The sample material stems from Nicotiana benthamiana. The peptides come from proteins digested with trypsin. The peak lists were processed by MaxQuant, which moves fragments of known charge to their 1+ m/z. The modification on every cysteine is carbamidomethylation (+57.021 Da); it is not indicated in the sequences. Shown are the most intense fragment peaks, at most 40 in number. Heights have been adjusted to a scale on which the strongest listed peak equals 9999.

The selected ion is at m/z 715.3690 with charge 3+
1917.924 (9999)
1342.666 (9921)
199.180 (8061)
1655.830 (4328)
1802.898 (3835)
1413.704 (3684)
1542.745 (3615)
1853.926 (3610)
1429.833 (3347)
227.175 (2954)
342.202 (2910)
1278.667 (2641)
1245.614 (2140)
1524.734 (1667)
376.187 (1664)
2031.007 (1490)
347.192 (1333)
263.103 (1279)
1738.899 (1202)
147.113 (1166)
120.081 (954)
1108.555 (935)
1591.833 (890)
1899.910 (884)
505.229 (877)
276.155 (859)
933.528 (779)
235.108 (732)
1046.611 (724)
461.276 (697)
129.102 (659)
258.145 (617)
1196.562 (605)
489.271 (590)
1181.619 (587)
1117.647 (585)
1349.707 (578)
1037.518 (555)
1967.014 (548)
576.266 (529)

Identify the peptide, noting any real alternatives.
LLDFLEAPHAM(ox)TSELLAEK (prob. 0.99)

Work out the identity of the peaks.
ion	m/z
y_17	1917.924
y_12	1342.666
a_2	199.180
y_15	1655.830
y_16	1802.898
y_13	1413.704
y_14	1542.745
y_17-CH4SO	1853.926
b_2	227.175
b_3	342.202
y_12-CH4SO	1278.667
y_11	1245.614
y_14-H2O	1524.734
int. LDF	376.187
y_18	2031.007
y_3	347.192
int. DF	263.103
y_16-CH4SO	1738.899
y_1	147.113
imm F	120.081
y_10	1108.555
y_15-CH4SO	1591.833
y_17-H2O	1899.910
int. DFLE	505.229
y_2	276.155
int. DF-CO	235.108
a_4	461.276
y_1-H2O	129.102
y_2-H2O	258.145
b_4	489.271
y_11-CH4SO	1181.619
y_13-CH4SO	1349.707
y_9	1037.518
y_18-CH4SO	1967.014

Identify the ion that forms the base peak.
Ion: y_17. m/z: 1917.924. Corresponds to the last 17 residues (DFLEAPHAMTSELLAEK), charge 1+.